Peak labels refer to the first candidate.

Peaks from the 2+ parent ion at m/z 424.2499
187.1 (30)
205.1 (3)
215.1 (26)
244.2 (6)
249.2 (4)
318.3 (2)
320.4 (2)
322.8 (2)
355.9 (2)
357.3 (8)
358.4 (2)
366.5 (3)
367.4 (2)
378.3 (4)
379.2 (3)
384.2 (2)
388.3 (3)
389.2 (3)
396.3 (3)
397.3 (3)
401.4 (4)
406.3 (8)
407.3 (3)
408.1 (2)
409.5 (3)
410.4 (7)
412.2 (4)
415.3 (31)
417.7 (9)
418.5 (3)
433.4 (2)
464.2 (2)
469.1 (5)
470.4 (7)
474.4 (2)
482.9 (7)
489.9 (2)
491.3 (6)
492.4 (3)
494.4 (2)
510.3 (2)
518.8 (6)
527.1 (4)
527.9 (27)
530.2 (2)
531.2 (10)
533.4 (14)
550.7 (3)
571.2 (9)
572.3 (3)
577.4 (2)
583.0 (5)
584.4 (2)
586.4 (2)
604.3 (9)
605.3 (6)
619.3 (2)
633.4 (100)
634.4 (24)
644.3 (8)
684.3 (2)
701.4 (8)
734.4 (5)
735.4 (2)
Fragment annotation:
y2	244.2
y3	357.3
y4	470.4
y5	633.4
b2	215.1
b3	378.3
b4	491.3
b5	604.3
b6	701.4
b5-H2O	586.4
a2	187.1
parent-H2O(2+)	415.3
y3 13C	358.4
y5 13C	634.4
Candidate: DVYLLPK
Certainty: 99%
Not ruled out: none in contention
Modifications: none
Calculated monoisotopic mass: 846.4851 Da
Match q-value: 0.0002

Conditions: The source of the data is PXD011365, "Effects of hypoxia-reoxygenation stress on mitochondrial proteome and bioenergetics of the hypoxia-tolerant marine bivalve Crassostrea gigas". The material is from Magallana gigas. The sample: material: gill mitochondria; extract: phosphoprotein-enriched mitochondrial proteins. Protein digestion was performed with trypsin. The fragment scans are low resolution (about ±0.5 m/z).